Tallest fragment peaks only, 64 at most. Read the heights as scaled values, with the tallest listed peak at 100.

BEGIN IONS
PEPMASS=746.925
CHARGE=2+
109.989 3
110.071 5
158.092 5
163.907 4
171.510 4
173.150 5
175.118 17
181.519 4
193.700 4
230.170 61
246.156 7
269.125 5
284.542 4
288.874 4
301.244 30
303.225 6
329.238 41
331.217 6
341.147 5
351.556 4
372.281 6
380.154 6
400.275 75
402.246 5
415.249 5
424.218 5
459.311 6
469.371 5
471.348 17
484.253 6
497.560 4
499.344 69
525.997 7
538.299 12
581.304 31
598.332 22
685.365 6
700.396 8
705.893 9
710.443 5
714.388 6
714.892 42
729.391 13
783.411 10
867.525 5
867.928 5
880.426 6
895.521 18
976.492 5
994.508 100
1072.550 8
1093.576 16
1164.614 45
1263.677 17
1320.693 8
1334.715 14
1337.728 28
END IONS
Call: (tmt)-VAVPNGQPPSAAR
Confidence: 0.99
Formula: C62[13C]4H110N19[15N]O19
Source protein: Trinucleotide repeat containing adaptor 6B (TNRC6B, A0A8C0RP70)
Order not shown by the fragments: P4-N5, G6-Q7, P8-A11
Fragment annotation: 175.118 y1+, 246.156 y2+, 598.332 y6+, 783.411 y8+, 994.508 y10+, 1093.576 y11+, 1164.614 y12+, 329.238 b1+, 400.275 b2+, 499.344 b3+, 710.443 b5+, 895.521 b7+, 158.092 y1-NH3+, 484.253 y5-NH3+, 581.304 y6-NH3+, 880.426 y9-NH3+, 976.492 y10-H2O+, 301.244 a1+, 372.281 a2+, 471.348 a3+, 867.525 a7+, 269.125 int PNG, 424.218 int PPSAA, 230.170 intact tag

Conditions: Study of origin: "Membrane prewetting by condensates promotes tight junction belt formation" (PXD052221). Sample from Canis lupus familiaris. Conditions of this sample: strain: MDCK-II. The peptides result from digestion with trypsin. Tandem mass spectra were obtained on Orbitrap Fusion Lumos.